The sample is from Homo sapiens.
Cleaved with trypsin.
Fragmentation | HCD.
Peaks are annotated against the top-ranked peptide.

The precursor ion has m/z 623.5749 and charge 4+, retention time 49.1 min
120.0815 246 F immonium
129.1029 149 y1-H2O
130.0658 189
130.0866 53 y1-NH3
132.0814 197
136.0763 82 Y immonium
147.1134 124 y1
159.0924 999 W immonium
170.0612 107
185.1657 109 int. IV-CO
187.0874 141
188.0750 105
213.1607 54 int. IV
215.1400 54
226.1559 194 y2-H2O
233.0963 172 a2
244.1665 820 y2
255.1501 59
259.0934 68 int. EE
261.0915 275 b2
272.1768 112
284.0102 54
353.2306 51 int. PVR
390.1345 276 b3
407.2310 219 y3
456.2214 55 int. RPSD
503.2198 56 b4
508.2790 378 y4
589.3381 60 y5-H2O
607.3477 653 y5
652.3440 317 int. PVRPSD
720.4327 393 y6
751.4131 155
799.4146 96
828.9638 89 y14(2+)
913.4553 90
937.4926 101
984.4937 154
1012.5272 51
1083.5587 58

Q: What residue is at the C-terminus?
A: Lysine [K].

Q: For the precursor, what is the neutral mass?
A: 2490.270 Da, i.e. (m/z − 1.00728) × 4.

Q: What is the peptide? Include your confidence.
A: MEEIANFPVRPSDVWIVTYPK
Reliability: confident

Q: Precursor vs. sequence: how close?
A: Calculated m/z 623.5727 implies an error of +3.5 ppm.